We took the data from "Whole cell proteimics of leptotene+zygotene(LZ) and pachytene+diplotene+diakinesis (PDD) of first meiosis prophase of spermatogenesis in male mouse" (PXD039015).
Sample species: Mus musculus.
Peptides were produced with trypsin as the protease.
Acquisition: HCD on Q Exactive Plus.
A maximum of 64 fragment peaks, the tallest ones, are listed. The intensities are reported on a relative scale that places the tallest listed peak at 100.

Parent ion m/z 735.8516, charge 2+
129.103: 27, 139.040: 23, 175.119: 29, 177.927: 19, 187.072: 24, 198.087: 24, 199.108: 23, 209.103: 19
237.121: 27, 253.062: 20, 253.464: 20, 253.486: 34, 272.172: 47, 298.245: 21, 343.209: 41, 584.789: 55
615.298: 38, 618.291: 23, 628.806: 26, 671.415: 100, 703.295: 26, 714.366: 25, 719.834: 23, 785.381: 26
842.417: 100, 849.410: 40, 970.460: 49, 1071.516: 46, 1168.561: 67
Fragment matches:
842.417  y8
1168.561  y11
584.789  y11 2+
970.460  y9
272.172  y2
1071.516  y10
343.209  y3
175.119  y1
785.381  y7
714.366  y6
198.087  b3-H2O
199.108  int PT
Assignment: AGSSPTQGAQNEAPR
Match probability: 99%
Close rivals: none
Modified residues: none; Explained intensity: 51%; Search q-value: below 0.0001; Protein's organism: Mus musculus; Observed mass: 1469.689 Da; Residues the ladder does not order: A1-S4, Q10-E12